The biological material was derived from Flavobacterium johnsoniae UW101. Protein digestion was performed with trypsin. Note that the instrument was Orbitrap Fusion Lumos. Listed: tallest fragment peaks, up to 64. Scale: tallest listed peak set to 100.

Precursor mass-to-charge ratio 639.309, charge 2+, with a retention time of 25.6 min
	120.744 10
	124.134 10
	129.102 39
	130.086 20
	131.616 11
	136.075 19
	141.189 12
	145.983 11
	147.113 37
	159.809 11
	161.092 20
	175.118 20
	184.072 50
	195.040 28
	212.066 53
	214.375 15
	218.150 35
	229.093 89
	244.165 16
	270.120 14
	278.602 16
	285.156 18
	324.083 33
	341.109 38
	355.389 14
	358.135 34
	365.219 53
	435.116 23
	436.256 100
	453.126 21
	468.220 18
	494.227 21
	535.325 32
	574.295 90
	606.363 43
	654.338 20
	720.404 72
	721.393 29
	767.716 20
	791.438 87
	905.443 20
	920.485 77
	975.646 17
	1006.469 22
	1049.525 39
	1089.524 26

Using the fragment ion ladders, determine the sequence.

Taking the precursor at m/z 639.309 with its charge of 2+, we get a neutral mass of 1276.603 Da.

y fragments, read from the C-terminus, starting with one water and one proton (19.018):
y1 147.113: +128.095 = K
y2 218.150: +71.037 = A
y3 365.219: +147.069 = F
y4 436.256: +71.037 = A
y5 535.325: +99.069 = V
y6 606.363: +71.038 = A
y7 720.404: +114.041 = N
y8 791.438: +71.034 = A
y9 920.485: +129.047 = E
y10 1049.525: +129.040 = E
The whole peptide (MH+) lies 228.09 above the last y ion, matching maybe M + P, or N + N; order not shown

b series (read from the N-terminus; start 1.007, a proton):
b2 229.093: +228.086 = maybe M + P, or N + N; order not shown
b3 358.135: +129.042 = E

Sequence with mass gaps: <gap 228.086>EEANAVAFAK.

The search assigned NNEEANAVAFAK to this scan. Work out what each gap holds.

NN accounts for the 228.086 gap (calc. 228.086).
Total: 1276.605 Da calculated, 1276.603 Da from the precursor.

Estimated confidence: 0.99
Fragment annotation: 147.113 (y1) | 218.150 (y2) | 365.219 (y3) | 436.256 (y4) | 535.325 (y5) | 606.363 (y6) | 720.404 (y7) | 791.438 (y8) | 920.485 (y9) | 1049.525 (y10) | 229.093 (b2) | 358.135 (b3) | 129.102 (y1-H2O) | 130.086 (y1-NH3) | 212.066 (b2-NH3) | 341.109 (b3-NH3) | 285.156 (int NAV)